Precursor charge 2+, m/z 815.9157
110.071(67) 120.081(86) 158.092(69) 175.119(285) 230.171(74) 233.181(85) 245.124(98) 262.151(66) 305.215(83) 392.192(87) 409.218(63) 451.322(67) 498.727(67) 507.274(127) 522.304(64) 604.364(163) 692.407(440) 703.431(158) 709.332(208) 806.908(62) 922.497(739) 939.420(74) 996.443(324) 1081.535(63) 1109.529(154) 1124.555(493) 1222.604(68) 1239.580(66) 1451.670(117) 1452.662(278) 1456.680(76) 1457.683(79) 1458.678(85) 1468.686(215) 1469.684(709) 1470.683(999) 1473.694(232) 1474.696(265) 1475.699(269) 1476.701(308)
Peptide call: (+304.21)-SDSDTEGLLFSR, probability 0.99
Chemical formula: C63[13C]7H112N16[15N]2O26 | Calculated monoisotopic mass: 1629.8171 Da | Cleavages seen: 9 of 11 | Protein: Band 4.1-like protein 1 (EPB41L1, Q9H4G0) | Protein positions: 648-659 | Measured neutral mass: 1629.817 Da | Residues the ladder does not order: S3-D4, T5-E6
Interpreted peaks: {"y1": 175.119, "y2": 262.151, "y3": 409.218, "y4": 522.304, "y6": 692.407, "y8": 922.497, "y10": 1124.555, "y11": 1239.580, "b2": 507.274, "b4": 709.332, "b6": 939.420, "b7": 996.443, "b8": 1109.529, "b9": 1222.604, "y1-17": 158.092, "y2-17": 245.124, "y3-17": 392.192, "a8": 1081.535, "prec-18^2+": 806.908, "immonium F": 120.081, "cleaved tag": 305.215}

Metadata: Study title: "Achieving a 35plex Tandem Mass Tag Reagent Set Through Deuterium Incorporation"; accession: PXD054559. The sample is from Homo sapiens. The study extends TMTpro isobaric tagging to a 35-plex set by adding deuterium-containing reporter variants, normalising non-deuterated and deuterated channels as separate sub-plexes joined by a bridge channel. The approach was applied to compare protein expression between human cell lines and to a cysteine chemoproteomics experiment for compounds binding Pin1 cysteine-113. Sample details: material: cells. Proteolytic enzyme: trypsin. Fragmentation was done with HCD.